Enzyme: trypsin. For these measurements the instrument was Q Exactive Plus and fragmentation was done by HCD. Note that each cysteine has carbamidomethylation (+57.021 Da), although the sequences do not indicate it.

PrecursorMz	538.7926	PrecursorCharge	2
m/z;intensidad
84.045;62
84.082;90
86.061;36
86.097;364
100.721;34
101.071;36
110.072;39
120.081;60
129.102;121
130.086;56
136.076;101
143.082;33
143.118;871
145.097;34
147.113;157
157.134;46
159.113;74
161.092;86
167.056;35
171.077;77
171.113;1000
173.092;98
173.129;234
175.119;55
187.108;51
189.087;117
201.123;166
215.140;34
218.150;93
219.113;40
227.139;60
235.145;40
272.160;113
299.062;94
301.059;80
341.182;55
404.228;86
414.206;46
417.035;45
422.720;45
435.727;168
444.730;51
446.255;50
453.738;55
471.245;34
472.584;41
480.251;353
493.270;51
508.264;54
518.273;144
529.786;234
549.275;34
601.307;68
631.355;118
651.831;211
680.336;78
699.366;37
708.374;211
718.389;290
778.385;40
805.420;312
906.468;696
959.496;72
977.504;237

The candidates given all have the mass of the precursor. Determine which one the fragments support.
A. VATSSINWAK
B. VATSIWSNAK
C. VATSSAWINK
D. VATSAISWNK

VATSSINWAK, labeled A.

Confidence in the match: 0.99
Peak annotations: {"Imm-K-NH3": 84.082, "Imm-L/I": 86.097, "y(1)-H2O": 129.102, "y(1)-NH3": 130.086, "a(2)": 143.118, "internal AT-CO": 145.097, "y(1)": 147.113, "internal TS-CO": 161.092, "internal TS-H2O": 171.077, "b(2)": 171.113, "internal AT": 173.092, "internal TS": 189.087, "y(2)-NH3": 201.123, "y(2)": 218.150, "b(3)": 272.160, "b(4)-H2O": 341.182, "y(3)": 404.228, "y(8)-H2O^2": 444.730, "y(8)^2": 453.738, "y(9)-H2O^2": 480.251, "y(4)": 518.273, "precursor-H2O^2": 529.786, "y(5)": 631.355, "y(6)": 718.389, "y(7)": 805.420, "y(8)": 906.468, "y(9)-H2O": 959.496, "y(9)": 977.504}